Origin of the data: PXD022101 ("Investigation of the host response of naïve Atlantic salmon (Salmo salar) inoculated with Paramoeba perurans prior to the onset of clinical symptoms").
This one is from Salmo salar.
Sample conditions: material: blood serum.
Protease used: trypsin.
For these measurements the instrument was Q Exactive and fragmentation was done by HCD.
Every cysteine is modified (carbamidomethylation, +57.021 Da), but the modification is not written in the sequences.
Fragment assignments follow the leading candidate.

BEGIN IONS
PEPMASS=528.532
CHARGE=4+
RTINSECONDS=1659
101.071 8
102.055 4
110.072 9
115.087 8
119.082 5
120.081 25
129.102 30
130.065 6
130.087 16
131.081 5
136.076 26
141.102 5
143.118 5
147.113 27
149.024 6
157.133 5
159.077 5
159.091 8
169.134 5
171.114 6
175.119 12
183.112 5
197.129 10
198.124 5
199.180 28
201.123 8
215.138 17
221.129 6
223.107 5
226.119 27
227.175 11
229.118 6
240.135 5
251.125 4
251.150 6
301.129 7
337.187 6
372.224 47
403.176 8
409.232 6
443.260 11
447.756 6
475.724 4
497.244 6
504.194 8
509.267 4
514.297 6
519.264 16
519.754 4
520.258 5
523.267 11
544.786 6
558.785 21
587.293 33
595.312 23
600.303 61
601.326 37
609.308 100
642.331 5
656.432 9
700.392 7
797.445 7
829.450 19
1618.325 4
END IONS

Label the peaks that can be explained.
101.071: immonium Q | 102.055: immonium E | 120.081: immonium F | 129.102: y1-H2O | 130.087: y1-NH3 | 131.081: SA-CO internal | 147.113: y1 | 159.077: SA internal | 169.134: PV-CO internal | 197.129: PV internal | 198.124: PQ-CO internal | 226.119: PQ internal | 240.135: AAP internal | 372.224: y3 | 403.176: b3 | 443.260: y4 | 447.756: y9 2+ | 514.297: y5 | 523.267: b8 2+ | 558.785: b9 2+ | 600.303: b10-H2O 2+ | 601.326: y6 | 609.308: b10 2+ | 700.392: y7 | 797.445: y8

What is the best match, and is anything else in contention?
MRDERPFIATPPVSAAPQK
P(correct): 99%